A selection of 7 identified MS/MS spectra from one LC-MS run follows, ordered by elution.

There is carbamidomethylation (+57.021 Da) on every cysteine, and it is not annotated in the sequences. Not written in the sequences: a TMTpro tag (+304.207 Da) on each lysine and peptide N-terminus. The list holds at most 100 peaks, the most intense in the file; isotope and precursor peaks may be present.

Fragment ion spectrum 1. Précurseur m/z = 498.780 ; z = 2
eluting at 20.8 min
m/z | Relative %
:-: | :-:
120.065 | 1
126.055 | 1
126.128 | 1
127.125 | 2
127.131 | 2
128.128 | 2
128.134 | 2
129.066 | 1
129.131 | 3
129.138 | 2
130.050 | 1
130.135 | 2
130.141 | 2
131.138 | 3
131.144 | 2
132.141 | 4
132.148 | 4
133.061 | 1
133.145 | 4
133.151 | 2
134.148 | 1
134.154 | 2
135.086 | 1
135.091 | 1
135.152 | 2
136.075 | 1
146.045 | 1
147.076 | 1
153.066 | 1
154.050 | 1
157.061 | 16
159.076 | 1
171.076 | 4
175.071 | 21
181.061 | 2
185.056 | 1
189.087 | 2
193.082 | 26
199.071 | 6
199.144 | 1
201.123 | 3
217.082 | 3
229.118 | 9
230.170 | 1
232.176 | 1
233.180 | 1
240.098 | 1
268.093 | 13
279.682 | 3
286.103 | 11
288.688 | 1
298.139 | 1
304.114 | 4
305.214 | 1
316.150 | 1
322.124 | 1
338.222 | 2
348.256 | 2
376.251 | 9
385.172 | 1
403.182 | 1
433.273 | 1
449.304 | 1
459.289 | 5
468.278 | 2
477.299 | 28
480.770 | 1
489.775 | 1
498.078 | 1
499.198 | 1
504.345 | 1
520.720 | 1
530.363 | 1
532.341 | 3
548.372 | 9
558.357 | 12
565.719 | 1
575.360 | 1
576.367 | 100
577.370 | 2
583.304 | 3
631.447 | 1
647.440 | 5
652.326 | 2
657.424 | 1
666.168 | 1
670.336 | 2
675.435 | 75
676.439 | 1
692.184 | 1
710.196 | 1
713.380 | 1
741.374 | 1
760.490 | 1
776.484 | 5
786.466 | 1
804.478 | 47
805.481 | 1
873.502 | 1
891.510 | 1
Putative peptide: ATVVESS, 0.98
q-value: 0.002
Termini: one end was not made by the enzyme
Peak labels:
reporter 126.128
reporter 127.125
reporter 127.131
reporter 128.128
reporter 128.134
reporter 129.131
reporter 129.138
reporter 130.135
reporter 130.141
reporter 131.138
reporter 131.144
reporter 132.141
reporter 132.148
reporter 133.145
reporter 133.151
reporter 134.148
reporter 134.154
reporter 135.152
y2-H2O 175.071
ES-CO internal 189.087
y2 193.082
ES-H2O internal 199.071
VV internal 199.144
TV internal 201.123
ES internal 217.082
VE internal 229.118
VES-H2O internal 298.139
y3-H2O 304.114
intact tag 305.214
VES internal 316.150
y3 322.124
a1 348.256
b1 376.251
y4-H2O 403.182
a2 449.304
b2-H2O 459.289
b2 477.299
prec-H2O^2 489.775
a3 548.372
b3-H2O 558.357
b3 576.367
b3 iso1 577.370
a4 647.440
b4-H2O 657.424
b4 675.435
b4 iso1 676.439
a5 776.484
b5-H2O 786.466
b5 804.478
b5 iso1 805.481
b6-H2O 873.502
b6 891.510

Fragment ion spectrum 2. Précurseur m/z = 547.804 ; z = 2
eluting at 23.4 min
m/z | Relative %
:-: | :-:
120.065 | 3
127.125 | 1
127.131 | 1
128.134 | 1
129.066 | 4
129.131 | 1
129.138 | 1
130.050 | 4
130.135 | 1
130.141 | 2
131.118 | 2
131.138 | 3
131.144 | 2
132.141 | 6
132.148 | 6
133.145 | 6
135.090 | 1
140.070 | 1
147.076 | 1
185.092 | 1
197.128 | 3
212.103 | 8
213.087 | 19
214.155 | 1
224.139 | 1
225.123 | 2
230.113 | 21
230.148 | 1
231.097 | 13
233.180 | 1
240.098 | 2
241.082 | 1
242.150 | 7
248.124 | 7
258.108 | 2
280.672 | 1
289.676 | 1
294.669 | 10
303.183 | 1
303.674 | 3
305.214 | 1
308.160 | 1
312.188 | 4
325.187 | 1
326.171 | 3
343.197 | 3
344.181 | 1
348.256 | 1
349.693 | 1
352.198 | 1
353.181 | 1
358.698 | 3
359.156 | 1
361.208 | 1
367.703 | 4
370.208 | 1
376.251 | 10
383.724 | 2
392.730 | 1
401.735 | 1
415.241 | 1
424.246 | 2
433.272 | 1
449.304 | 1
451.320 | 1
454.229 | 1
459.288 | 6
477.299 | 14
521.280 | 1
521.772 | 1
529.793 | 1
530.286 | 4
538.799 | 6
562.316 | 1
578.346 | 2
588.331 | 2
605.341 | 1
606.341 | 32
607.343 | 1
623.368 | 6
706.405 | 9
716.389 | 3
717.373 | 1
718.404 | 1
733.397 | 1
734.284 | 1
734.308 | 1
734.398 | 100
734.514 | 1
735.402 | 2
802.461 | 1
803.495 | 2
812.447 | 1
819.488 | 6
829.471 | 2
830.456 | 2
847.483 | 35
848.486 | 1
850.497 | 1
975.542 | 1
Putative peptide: ATEQLQT, 0.99
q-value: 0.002
Termini: one end was not made by the enzyme
Peak labels:
y1 120.065
reporter 127.125
reporter 127.131
reporter 128.134
reporter 129.131
reporter 129.138
reporter 130.135
reporter 130.141
reporter 131.138
reporter 131.144
reporter 132.141
reporter 132.148
reporter 133.145
QL-CO internal 214.155
y2-H2O 230.113
y2-NH3 231.097
EQ-H2O internal 240.098
QL internal 242.150
y2 248.124
EQ internal 258.108
intact tag 305.214
y3-H2O 343.197
y3-NH3 344.181
a1 348.256
TEQ internal 359.156
y3 361.208
QLQ internal 370.208
b1 376.251
a2 449.304
b2-H2O 459.288
b2 477.299
prec-H2O^2 538.799
a3 578.346
b3-H2O 588.331
b3 606.341
b3 iso1 607.343
a4 706.405
b4-H2O 716.389
b4-NH3 717.373
b4 734.398
b4 iso1 735.402
a5 819.488
b5-H2O 829.471
b5-NH3 830.456
b5 847.483
b5 iso1 848.486
b6 975.542

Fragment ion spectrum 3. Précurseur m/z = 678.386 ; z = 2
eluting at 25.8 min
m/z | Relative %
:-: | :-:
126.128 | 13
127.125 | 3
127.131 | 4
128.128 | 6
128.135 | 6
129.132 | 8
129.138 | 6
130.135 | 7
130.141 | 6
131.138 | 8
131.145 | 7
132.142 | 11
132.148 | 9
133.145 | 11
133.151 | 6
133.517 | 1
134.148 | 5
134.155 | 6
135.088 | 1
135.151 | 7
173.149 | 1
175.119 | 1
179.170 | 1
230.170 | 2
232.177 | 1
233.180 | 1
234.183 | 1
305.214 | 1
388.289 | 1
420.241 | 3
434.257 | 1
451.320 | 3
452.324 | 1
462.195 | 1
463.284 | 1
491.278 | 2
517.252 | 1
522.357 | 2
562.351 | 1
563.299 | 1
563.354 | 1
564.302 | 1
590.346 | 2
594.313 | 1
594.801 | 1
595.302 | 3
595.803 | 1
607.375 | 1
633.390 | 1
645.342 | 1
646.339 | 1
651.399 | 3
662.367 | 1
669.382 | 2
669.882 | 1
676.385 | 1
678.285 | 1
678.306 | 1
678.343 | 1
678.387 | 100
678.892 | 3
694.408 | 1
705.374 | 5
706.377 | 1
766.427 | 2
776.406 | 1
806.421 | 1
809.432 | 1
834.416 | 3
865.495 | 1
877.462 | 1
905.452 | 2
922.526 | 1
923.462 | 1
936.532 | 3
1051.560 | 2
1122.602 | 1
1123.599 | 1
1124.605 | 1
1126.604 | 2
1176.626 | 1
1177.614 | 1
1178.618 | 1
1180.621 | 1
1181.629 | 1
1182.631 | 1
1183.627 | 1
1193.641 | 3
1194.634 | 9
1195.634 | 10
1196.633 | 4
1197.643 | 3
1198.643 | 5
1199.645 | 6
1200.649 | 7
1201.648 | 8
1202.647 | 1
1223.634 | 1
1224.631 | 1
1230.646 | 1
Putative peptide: DAVDEAK, 0.99
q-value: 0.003
Protein: Neuromodulin (Gap43, P06837)
Peak labels:
reporter 126.128
reporter 127.125
reporter 127.131
reporter 128.128
reporter 128.135
reporter 129.132
reporter 129.138
reporter 130.135
reporter 130.141
reporter 131.138
reporter 131.145
reporter 132.142
reporter 132.148
reporter 133.145
reporter 133.151
reporter 134.148
reporter 134.155
reporter 135.151
intact tag 305.214
b1 420.241
y1 451.320
y1 iso1 452.324
a2 463.284
b2 491.278
y2 522.357
a3 562.351
b3 590.346
y3-H2O 633.390
y3 651.399
prec-H2O^2 669.382
prec-H2O^2 iso1 669.882
prec^2 678.387
prec^2 iso1 678.892
b4 705.374
b4 iso1 706.377
y4 766.427
a5 806.421
b5 834.416
y5 865.495
a6 877.462
b6 905.452
y6 936.532

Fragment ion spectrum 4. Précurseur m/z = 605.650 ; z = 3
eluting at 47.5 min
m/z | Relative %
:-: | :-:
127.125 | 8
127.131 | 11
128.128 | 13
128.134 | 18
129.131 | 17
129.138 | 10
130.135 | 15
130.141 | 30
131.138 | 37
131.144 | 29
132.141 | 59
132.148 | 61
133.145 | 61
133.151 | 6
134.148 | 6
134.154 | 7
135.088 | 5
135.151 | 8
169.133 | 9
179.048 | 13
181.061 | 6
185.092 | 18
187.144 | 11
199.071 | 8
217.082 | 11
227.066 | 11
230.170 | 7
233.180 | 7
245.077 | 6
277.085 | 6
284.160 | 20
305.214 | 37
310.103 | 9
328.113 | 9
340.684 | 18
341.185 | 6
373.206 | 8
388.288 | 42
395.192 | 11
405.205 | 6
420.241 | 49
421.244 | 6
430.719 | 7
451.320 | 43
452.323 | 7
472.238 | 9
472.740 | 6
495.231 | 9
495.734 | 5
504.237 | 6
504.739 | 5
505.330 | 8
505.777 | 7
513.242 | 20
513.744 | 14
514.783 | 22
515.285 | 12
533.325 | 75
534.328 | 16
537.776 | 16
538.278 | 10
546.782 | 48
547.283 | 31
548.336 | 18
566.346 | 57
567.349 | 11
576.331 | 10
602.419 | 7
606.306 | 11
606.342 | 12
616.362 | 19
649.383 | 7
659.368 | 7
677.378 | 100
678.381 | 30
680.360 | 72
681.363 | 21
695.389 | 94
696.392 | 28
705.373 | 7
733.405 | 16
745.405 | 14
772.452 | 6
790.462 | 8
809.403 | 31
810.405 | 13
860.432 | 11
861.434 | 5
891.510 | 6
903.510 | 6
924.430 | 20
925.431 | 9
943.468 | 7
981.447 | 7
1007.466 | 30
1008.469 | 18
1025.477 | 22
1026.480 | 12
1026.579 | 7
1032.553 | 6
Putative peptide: DIM[Oxidation]EDTIE[Dehydrated]DK, 0.85
Protein: Syntaxin-binding protein 1 (Stxbp1, O08599)
Peak labels:
reporter 127.125
reporter 127.131
reporter 128.128
reporter 128.134
reporter 129.131
reporter 129.138
reporter 130.135
reporter 130.141
reporter 131.138
reporter 131.144
reporter 132.141
reporter 132.148
reporter 133.145
reporter 133.151
reporter 134.148
reporter 134.154
reporter 135.151
E[Dehydrated]D-CO internal 199.071
DT internal 217.082
E[Dehydrated]D internal 227.066
ED internal 245.077
M[Oxidation]E internal 277.085
intact tag 305.214
b1 420.241
b1 iso1 421.244
y1 451.320
y1 iso1 452.323
a2 505.330
b2 533.325
b2 iso1 534.328
y2-H2O 548.336
y2 566.346
y2 iso1 567.349
b3-CH4SO 616.362
y3-H2O 659.368
y3 677.378
y3 iso1 678.381
b3 680.360
b3 iso1 681.363
b4-CH4SO 745.405
y4-H2O 772.452
y4 790.462
b4 809.403
b4 iso1 810.405
b5-CH4SO 860.432
b5-CH4SO iso1 861.434
y5 891.510
b5 924.430
b5 iso1 925.431
b6-H2O 1007.466
b6-H2O iso1 1008.469
b6 1025.477
b6 iso1 1026.480

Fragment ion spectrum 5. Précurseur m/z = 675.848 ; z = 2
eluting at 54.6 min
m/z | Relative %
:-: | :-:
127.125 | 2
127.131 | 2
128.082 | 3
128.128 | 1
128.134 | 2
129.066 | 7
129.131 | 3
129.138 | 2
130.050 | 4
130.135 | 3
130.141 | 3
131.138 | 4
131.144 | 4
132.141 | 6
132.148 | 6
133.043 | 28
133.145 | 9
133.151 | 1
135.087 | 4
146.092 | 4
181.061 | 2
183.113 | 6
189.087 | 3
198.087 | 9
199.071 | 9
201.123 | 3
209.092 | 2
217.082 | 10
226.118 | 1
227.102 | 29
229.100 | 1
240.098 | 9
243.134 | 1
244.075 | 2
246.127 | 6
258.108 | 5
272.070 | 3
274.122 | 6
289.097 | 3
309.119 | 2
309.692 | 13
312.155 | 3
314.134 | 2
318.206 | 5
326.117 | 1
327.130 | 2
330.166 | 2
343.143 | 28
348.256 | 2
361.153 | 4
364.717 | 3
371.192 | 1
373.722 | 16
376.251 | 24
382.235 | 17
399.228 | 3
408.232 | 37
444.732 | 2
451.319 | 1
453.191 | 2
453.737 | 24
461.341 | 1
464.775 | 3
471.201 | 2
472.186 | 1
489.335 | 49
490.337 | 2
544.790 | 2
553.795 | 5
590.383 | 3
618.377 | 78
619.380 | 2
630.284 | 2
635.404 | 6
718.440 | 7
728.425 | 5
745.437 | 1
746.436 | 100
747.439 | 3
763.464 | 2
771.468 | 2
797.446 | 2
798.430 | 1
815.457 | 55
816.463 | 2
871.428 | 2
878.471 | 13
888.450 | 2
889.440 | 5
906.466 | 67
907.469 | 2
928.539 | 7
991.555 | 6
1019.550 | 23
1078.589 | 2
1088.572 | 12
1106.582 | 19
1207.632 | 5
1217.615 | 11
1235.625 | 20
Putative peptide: ALEQCLSEP, 0.99
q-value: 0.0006
Protein: Neurochondrin (Ncdn, Q9Z0E0)
Termini: one end was not made by the enzyme
Peak labels:
reporter 127.125
reporter 127.131
reporter 128.128
reporter 128.134
reporter 129.131
reporter 129.138
reporter 130.135
reporter 130.141
reporter 131.138
reporter 131.144
reporter 132.141
reporter 132.148
immonium C(cam) 133.043
reporter 133.145
reporter 133.151
LS-H2O internal 183.113
SE-CO internal 189.087
SE-H2O internal 199.071
LS internal 201.123
SE internal 217.082
y2-H2O 227.102
EQ-H2O internal 240.098
LE internal 243.134
CL-CO internal 246.127
EQ internal 258.108
CL internal 274.122
QC internal 289.097
LSE-H2O internal 312.155
y3-H2O 314.134
LSE internal 330.166
CLS-H2O internal 343.143
a1 348.256
CLS internal 361.153
LEQ internal 371.192
b1 376.251
a2 461.341
b2 489.335
b2 iso1 490.337
a3 590.383
b3 618.377
b3 iso1 619.380
a4 718.440
b4-H2O 728.425
b4 746.436
b4 iso1 747.439
a5 878.471
b5-H2O 888.450
b5-NH3 889.440
b5 906.466
b5 iso1 907.469
a6 991.555
b6 1019.550
a7 1078.589
b7-H2O 1088.572
b7 1106.582
a8 1207.632
b8-H2O 1217.615
b8 1235.625

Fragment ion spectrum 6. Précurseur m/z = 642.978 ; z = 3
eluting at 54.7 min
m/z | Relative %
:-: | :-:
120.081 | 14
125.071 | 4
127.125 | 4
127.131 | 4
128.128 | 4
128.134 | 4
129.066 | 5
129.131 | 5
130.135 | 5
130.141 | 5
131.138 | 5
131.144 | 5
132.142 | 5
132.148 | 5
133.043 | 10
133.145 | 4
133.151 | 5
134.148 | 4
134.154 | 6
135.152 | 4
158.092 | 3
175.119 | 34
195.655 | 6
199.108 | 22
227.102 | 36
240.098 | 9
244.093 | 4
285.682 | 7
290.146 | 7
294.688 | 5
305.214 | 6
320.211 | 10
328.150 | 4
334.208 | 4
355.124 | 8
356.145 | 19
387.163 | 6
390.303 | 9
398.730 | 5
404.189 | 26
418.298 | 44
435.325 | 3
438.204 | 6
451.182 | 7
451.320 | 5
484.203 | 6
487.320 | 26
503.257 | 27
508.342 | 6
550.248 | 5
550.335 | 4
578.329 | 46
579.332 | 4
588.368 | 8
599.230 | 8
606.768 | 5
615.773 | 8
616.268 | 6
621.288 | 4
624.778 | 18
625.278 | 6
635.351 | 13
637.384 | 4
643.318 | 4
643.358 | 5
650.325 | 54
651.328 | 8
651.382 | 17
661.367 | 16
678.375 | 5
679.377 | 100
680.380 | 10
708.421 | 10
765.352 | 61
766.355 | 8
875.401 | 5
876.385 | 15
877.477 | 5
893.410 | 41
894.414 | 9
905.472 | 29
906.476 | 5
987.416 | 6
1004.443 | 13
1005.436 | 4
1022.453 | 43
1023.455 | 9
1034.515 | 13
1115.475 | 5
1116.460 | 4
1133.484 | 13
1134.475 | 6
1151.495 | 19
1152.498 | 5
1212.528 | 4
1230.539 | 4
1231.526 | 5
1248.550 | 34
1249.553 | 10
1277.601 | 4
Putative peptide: ICTPEEQDFVNDR, 0.99
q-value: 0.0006
Protein: Brevican core protein (Bcan, Q61361)
Termini: one end was not made by the enzyme
Peak labels:
immonium F 120.081
reporter 127.125
reporter 127.131
reporter 128.128
reporter 128.134
reporter 129.131
reporter 130.135
reporter 130.141
reporter 131.138
reporter 131.144
reporter 132.142
reporter 132.148
immonium C(cam) 133.043
reporter 133.145
reporter 133.151
reporter 134.148
reporter 134.154
reporter 135.152
y1-NH3 158.092
y1 175.119
TP internal 199.108
PE internal 227.102
QD internal 244.093
y2 290.146
intact tag 305.214
TPE internal 328.150
PEE internal 356.145
y3-NH3 387.163
a1 390.303
y3 404.189
b1 418.298
y7-H2O^2 438.204
PEEQ internal 484.203
y4 503.257
a2 550.335
b2 578.329
b2 iso1 579.332
PEEQD internal 599.230
y10-H2O^2 615.773
y10-H2O^2 iso1 616.268
y10^2 624.778
y10^2 iso1 625.278
y5 650.325
y5 iso1 651.328
a3 651.382
b3-H2O 661.367
b3 679.377
b3 iso1 680.380
y6 765.352
y6 iso1 766.355
y7-H2O 875.401
y7-NH3 876.385
a5 877.477
y7 893.410
y7 iso1 894.414
b5 905.472
b5 iso1 906.476
y8-H2O 1004.443
y8 1022.453
y8 iso1 1023.455
b6 1034.515
y9-H2O 1133.484
y9 1151.495
y9 iso1 1152.498
y10-H2O 1230.539
y10-NH3 1231.526
y10 1248.550
y10 iso1 1249.553
b8 1277.601

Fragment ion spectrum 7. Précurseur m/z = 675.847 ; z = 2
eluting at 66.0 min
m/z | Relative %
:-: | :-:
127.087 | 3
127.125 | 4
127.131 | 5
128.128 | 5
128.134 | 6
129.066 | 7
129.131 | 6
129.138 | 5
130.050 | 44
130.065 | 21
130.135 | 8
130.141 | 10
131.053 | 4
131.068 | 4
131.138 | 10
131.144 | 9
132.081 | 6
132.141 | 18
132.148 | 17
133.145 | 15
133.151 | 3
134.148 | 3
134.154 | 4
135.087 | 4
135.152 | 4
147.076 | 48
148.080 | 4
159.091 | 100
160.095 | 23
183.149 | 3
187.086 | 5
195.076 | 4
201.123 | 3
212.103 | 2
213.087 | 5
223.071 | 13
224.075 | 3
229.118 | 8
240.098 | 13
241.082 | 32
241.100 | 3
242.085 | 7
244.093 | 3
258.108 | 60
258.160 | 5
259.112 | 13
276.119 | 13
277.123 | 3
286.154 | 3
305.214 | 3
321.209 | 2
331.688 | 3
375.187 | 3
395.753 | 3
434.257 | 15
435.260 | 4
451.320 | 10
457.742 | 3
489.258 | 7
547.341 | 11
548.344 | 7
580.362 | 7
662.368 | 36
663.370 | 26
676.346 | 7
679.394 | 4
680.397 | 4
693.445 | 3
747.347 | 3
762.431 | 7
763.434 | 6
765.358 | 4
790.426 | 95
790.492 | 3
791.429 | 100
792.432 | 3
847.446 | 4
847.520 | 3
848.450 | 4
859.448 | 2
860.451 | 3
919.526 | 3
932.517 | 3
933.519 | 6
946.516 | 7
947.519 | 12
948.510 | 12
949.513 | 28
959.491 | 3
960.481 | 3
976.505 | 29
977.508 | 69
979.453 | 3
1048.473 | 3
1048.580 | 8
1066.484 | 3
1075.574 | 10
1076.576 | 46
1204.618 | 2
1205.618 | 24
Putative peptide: ELDQWVEQ, 0.99
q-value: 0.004
Protein: Serine/threonine-protein phosphatase 2A catalytic subunit beta isoform (Ppp2cb, P62715)
Termini: one end was not made by the enzyme
Peak labels:
reporter 127.125
reporter 127.131
reporter 128.128
reporter 128.134
y1-H2O 129.066
reporter 129.131
reporter 129.138
reporter 130.135
reporter 130.141
reporter 131.138
reporter 131.144
reporter 132.141
reporter 132.148
reporter 133.145
reporter 133.151
reporter 134.148
reporter 134.154
reporter 135.152
y1 147.076
y1 iso1 148.080
immonium W 159.091
immonium W iso1 160.095
LD-CO internal 201.123
LD internal 229.118
DQ internal 244.093
y2-H2O 258.108
WV-CO internal 258.160
y2-H2O iso1 259.112
y2 276.119
y2 iso1 277.123
WV internal 286.154
intact tag 305.214
y3 375.187
b1 434.257
b1 iso1 435.260
b2 547.341
b2 iso1 548.344
b3 662.368
b3 iso1 663.370
a4 762.431
a4 iso1 763.434
b4 790.426
a5 948.510
b5 976.505
b6 1075.574
b7 1204.618

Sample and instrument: In terms of species, the sample is from Mus musculus. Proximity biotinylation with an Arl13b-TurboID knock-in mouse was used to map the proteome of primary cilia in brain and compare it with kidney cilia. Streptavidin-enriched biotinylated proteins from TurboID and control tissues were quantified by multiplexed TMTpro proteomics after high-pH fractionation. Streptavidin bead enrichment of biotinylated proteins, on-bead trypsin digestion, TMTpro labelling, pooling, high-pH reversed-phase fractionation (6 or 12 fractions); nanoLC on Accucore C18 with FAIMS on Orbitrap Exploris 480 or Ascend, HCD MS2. Sample details: extract: streptavidin-enriched biotinylated proteins; fraction: fraction 1. For digestion, trypsin was used. Precursor fragmentation: HCD.